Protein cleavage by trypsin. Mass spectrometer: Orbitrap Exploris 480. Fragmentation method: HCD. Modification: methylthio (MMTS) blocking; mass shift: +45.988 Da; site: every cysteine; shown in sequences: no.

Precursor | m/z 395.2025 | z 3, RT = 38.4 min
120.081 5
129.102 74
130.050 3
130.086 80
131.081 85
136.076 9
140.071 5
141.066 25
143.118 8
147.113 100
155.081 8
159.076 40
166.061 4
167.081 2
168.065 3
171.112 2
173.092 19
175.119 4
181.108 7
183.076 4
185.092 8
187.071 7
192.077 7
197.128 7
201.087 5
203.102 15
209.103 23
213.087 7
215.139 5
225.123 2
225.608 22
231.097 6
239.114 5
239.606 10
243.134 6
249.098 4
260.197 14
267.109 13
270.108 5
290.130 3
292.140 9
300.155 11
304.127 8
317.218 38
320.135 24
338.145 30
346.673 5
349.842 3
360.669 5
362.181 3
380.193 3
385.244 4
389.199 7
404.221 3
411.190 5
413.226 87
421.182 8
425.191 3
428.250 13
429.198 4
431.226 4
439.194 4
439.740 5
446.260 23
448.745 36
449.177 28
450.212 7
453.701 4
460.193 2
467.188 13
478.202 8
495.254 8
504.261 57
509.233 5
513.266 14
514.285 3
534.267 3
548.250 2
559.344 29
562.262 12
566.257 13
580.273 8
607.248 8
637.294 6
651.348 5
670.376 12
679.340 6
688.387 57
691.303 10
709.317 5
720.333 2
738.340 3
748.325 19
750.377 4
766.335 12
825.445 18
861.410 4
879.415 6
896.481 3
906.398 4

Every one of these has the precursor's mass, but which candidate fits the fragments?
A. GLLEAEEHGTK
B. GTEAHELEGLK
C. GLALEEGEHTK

B, namely GTEAHELEGLK.

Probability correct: 99%
Assigned peaks:
- y1, 147.113
- y2, 260.197
- y3, 317.218
- y4, 446.260
- y5, 559.344
- y6, 688.387
- y7, 825.445
- y7²⁺, 413.226
- y8, 896.481
- y8²⁺, 448.745
- y9²⁺, 513.266
- b2, 159.076
- b7, 738.340
- y1-H2O, 129.102
- y1-NH3, 130.086
- y4-H2O, 428.250
- y6-H2O, 670.376
- y7-H2O²⁺, 404.221
- y8-H2O²⁺, 439.740
- y9-H2O²⁺, 504.261
- b2-H2O, 141.066
- b3-H2O, 270.108
- b5-H2O, 478.202
- b5-H2O²⁺, 239.606
- b6-H2O, 607.248
- b6-H2O²⁺, 304.127
- b7-H2O, 720.333
- b7-H2O²⁺, 360.669
- b8-H2O²⁺, 425.191
- b9-H2O, 906.398
- b9-H2O²⁺, 453.701
- a2, 131.081
- parent-H2O³⁺, 389.199
- internal GL-CO, 143.118
- internal GL, 171.112
- internal EA-CO, 173.092
- internal AH-CO, 181.108
- internal EA-H2O, 183.076
- internal EG, 187.071
- internal EA, 201.087
- internal TE-CO, 203.102
- internal AH, 209.103
- internal TE-H2O, 213.087
- internal EL-CO, 215.139
- internal EL-H2O, 225.123
- internal TE, 231.097
- internal HE-CO, 239.114
- internal EL, 243.134
- internal HE-H2O, 249.098
- internal HE, 267.109
- internal LEG, 300.155
- internal EAH-H2O, 320.135
- internal EAH, 338.145
- internal HEL-H2O, 362.181
- internal HEL, 380.193
- internal ELEG, 429.198
- internal TEAH, 439.194
- internal EAHE, 467.188
- internal HELE, 509.233